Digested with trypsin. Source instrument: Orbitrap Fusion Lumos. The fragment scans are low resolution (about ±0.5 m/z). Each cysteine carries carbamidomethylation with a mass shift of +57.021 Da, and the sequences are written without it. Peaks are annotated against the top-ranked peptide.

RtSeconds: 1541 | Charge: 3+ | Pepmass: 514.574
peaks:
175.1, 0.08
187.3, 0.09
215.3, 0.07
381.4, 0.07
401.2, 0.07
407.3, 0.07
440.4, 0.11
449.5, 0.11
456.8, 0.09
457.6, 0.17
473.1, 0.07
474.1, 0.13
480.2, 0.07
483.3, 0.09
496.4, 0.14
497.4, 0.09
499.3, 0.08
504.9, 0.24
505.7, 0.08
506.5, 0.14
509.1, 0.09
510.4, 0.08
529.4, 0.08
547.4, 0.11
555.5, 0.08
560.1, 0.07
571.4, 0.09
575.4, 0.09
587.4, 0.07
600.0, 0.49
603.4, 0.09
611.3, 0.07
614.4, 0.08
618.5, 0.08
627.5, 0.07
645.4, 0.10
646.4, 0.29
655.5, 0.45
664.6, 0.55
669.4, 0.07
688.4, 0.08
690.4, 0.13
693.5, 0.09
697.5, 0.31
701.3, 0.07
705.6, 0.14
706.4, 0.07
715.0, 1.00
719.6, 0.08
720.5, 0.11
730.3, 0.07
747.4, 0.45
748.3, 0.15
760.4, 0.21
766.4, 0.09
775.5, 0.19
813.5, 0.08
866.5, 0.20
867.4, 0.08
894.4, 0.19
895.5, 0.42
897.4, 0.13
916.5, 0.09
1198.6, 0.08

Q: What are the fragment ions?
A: 175.1 = y1 +R, 645.4 = y5, 760.4 = y6 +D, 1198.6 = y10, 600.0 = y10^2, 664.6 = y11^2 +E, 715.0 = y12^2 +T, 215.3 = b2 +IT, 504.9 = y8-18^2, 655.5 = y11-18^2, 187.3 = a2, 440.4 = b8-18^2 or y7-18^2, 449.5 = y7^2 or b8^2, 571.4 = b10^2 or y9^2, 897.4 = y7 or b8

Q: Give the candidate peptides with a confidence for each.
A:
#1 ITEGDEHDDEILR, secure

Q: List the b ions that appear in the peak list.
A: b2.